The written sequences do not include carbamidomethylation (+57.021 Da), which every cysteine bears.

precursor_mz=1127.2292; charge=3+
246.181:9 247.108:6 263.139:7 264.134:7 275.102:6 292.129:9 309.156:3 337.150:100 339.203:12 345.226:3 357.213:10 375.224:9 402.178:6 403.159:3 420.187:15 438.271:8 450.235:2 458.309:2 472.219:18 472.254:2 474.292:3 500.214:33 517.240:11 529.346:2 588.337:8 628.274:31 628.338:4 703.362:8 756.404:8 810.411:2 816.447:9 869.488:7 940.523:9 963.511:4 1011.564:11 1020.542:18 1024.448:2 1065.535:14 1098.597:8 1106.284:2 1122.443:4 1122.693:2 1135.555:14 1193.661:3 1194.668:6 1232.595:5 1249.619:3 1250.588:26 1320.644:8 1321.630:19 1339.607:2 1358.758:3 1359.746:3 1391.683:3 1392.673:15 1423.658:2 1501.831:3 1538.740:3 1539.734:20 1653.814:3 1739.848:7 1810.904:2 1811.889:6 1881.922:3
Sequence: QAQYQPQQVWQLAASLFAAN[Deamidated]N[Deamidated]GFLDNVEVK [high]
Monoisotopic mass: 3378.6521 Da
Precursor mass error: +4.1 ppm
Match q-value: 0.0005
Organism: Cupriavidus necator
Fragment annotation:
m/z 246.181: y2
m/z 375.224: y3
m/z 474.292: y4
m/z 588.337: y5
m/z 703.362: y6
m/z 816.447: y7
m/z 963.511: y8
m/z 1020.542: y9
m/z 1135.555: y10
m/z 1250.588: y11
m/z 1321.630: y12
m/z 1392.673: y13
m/z 1539.734: y14
m/z 1739.848: y16
m/z 1810.904: y17
m/z 1881.922: y18
m/z 357.213: y3-H2O
m/z 420.187: internal QYQ
m/z 517.240: internal QYQP

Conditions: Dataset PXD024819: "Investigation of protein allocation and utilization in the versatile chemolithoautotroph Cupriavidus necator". Sample source (organism): Cupriavidus necator H16. The sample: strain: H16 (DSM 428); genome: GCA_000009285.2; material: whole cells; setting: chemostat steady state; medium: minimal medium, ammonium limitation (fructose carbon source); dilution rate: 0.20 per hour. The peptides result from digestion with trypsin. Mass spectrometer: Q Exactive HF. Fragmentation method: HCD.